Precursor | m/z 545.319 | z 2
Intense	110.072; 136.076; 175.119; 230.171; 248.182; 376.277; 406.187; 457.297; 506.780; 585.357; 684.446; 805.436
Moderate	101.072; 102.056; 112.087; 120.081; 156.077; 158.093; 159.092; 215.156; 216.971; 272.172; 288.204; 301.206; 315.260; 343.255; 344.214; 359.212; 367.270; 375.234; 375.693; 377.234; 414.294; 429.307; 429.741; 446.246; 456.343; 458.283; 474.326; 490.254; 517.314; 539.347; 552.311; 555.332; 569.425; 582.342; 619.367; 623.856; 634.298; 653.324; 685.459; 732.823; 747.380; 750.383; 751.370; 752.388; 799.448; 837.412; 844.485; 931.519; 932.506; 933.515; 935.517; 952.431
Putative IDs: {"[+229.1629]-LILDC[+57.0215]AR": "fairly confident, 90%", "[+229.1629]-LLLDC[+57.0215]AR": "doubtful, 5%"}
Modified residues: a TMT 6/10/11-plex tag on the N-terminus and carbamidomethylation on C5
Bond coverage: 6 of 6
Precursor neutral mass: 1088.623 Da
Residues whose order the peaks leave open: none
Marked peaks, assuming the first: 230.171 -> tag ion, 175.119 -> y1, 406.187 -> y3, 684.446 -> b4, 343.255 -> b1, 158.093 -> y1-NH3, 747.380 -> y6, 456.343 -> b2, 315.260 -> a1, 112.087 -> immonium R-NH3, 844.485 -> b5, 634.298 -> y5, 569.425 -> b3
Likely also present: [+229.1629]-NIQVDSPYDISR/3 at m/z 545.96, with 375.234 -> y3, 457.297 -> b2, 585.357 -> b3, 653.324 -> y5, 750.383 -> y6, 799.448 -> b5, 837.412 -> y7

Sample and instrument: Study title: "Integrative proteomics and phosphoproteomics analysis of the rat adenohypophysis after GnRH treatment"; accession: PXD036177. The biological material was derived from Rattus norvegicus. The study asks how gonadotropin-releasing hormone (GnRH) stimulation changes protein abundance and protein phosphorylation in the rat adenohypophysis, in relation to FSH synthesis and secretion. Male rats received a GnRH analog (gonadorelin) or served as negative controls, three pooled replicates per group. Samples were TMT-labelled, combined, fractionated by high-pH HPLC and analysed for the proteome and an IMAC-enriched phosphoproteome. The sample: material: adenohypophysis; multiplexed conditions: negative control and GnRH (gonadorelin) treated. Digestion protease: trypsin. Spectra were acquired by HCD fragmentation; the instrument was Q Exactive HF.